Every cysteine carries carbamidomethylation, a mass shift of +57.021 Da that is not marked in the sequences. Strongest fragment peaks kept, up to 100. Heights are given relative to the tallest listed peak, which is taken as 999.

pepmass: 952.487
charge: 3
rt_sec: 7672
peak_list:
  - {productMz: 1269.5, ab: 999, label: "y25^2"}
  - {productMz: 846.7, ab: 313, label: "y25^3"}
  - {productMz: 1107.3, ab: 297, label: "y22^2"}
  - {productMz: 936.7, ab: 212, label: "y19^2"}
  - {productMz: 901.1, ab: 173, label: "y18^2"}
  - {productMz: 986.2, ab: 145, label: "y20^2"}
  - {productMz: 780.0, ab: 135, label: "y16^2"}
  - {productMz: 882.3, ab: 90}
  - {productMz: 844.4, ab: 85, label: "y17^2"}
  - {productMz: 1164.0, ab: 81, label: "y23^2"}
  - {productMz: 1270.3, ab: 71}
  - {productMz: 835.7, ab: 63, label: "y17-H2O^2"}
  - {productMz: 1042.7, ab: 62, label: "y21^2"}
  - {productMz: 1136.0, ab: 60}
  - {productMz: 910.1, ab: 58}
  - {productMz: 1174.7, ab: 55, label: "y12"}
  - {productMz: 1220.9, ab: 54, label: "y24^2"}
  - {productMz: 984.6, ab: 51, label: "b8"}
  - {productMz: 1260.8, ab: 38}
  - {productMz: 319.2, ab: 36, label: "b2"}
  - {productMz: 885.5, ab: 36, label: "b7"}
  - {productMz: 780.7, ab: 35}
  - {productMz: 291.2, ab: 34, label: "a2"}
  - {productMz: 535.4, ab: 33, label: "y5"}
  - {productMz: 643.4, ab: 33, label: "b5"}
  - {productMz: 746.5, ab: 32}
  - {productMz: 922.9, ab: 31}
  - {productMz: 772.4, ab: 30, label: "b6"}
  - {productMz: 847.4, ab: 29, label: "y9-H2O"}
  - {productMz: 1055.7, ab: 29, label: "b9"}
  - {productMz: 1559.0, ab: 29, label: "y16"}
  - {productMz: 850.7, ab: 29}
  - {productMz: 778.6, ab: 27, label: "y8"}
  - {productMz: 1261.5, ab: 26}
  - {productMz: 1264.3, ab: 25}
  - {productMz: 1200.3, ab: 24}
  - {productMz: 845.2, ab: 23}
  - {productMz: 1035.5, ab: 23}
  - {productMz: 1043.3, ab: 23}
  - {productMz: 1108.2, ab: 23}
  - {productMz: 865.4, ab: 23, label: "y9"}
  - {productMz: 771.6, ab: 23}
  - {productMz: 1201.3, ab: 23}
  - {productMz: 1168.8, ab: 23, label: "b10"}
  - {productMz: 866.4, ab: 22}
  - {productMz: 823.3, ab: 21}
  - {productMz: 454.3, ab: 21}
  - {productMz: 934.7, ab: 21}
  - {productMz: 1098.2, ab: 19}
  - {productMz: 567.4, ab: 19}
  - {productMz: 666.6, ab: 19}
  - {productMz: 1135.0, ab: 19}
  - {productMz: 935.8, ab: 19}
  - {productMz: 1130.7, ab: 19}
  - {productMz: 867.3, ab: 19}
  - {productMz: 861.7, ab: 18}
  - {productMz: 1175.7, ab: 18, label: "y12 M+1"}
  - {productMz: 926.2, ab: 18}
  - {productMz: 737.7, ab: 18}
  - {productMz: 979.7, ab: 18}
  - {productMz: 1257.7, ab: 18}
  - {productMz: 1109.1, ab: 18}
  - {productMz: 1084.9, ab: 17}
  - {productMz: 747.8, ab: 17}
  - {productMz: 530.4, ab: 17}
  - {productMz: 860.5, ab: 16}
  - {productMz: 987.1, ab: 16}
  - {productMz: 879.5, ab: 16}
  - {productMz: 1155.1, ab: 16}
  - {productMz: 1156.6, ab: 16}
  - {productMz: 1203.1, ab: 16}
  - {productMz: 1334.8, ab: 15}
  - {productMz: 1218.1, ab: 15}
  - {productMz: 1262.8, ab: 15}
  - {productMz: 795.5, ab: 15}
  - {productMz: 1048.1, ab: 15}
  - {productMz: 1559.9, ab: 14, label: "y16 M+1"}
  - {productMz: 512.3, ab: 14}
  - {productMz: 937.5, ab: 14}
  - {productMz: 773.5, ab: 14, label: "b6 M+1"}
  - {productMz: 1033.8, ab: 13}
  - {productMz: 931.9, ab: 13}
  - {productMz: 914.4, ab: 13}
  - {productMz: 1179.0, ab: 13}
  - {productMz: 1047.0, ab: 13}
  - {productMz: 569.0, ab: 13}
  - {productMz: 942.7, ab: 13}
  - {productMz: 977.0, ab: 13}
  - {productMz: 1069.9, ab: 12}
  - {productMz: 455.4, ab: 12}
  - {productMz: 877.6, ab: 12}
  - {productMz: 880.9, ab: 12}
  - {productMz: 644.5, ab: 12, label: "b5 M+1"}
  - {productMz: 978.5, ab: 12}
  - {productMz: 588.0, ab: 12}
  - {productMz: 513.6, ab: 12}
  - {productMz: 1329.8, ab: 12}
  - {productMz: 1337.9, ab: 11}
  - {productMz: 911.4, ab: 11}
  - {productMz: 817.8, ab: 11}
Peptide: [Delta:H(2)C(2)]-EYPNIEIVAIEPEASPVLSGGEPGPHK
P(correct): 85%
Competing matches: none of these (15%)
Modifications: an acetaldehyde adduct on the N-terminus; Theoretical neutral mass: 2854.4389 Da; Share of listed intensity explained: 68%; Bonds covered: 14 of 26; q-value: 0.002; Protein match: Cysteine synthase (cysK, P63870); Protein positions: 195-221; Organism: Staphylococcus aureus; Neutral mass: 2854.439 Da

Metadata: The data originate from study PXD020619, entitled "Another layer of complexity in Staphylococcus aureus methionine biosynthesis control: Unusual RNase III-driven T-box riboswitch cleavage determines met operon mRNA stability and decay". Sample species: Staphylococcus aureus subsp. aureus str. Newman. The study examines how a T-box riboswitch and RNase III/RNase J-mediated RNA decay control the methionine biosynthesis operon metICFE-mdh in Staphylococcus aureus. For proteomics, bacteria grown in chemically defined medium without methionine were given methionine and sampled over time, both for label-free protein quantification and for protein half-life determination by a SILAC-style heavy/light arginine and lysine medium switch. Enzymatic digestion was performed using trypsin. The experiment used CID for fragmentation. Fragment tolerance: 0.5 m/z.